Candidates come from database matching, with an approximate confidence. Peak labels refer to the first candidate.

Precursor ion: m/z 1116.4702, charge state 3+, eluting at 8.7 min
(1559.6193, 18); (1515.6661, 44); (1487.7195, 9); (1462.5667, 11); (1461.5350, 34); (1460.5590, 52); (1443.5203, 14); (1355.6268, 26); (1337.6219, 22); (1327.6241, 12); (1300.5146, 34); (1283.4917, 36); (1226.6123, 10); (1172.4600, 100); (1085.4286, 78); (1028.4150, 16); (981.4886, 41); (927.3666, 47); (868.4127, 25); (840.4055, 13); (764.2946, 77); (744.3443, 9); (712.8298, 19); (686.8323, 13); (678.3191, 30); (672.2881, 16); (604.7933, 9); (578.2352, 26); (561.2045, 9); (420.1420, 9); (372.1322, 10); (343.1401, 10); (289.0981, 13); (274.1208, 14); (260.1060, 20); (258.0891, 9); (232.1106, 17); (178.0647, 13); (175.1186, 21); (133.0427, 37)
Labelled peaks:
* 175.1186 = y1 +R
* 578.2352 = y4 +NC[Carbamidomethyl]E
* 764.2946 = y6 +GE
* 927.3666 = y7 +Y
* 1028.4150 = y8 +T
* 1085.4286 = y9 +G
* 1172.4600 = y10 +S
* 1300.5146 = y11 +Q
* 1460.5590 = y12 +C[Carbamidomethyl]
* 1559.6193 = y13 +V
* 258.0891 = b2 +C[Carbamidomethyl]P
* 372.1322 = b3 +N
* 672.2881 = b6 +SGR
* 868.4127 = b8 +PV
* 981.4886 = b9 +L
* 1226.6123 = b12 +SGT
* 1355.6268 = b13 +E
* 678.3191 = b13++
* 1515.6661 = b14 +C[Carbamidomethyl]
* 561.2045 = y4-NH3
* 1283.4917 = y11-NH3
* 1443.5203 = y12-NH3
* 604.7933 = b12-H2O++
* 1337.6219 = b13-H2O
* 133.0427 = a1
* 232.1106 = internal C[Carbamidomethyl]V-CO
* 260.1060 = internal C[Carbamidomethyl]V
* 274.1208 = internal C[Carbamidomethyl]L
* 289.0981 = internal C[Carbamidomethyl]Q
Leading candidate: C[Carbamidomethyl]PNSGRPVLSGTEC[Carbamidomethyl]LC[Carbamidomethyl]VC[Carbamidomethyl]QSGTYGENC[Carbamidomethyl]ER
Probability: 99%
Molecular formula: C131H211N43O50S5 | Theoretical neutral mass: 3346.3894 Da | Matched intensity: 85% | Bond coverage: 18 of 28 | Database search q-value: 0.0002 | Neutral mass: 3346.389 Da

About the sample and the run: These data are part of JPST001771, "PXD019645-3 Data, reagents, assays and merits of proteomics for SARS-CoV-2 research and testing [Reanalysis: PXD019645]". Experimental condition: material: cells. Digestion was done with trypsin. MS used: Orbitrap Fusion Lumos.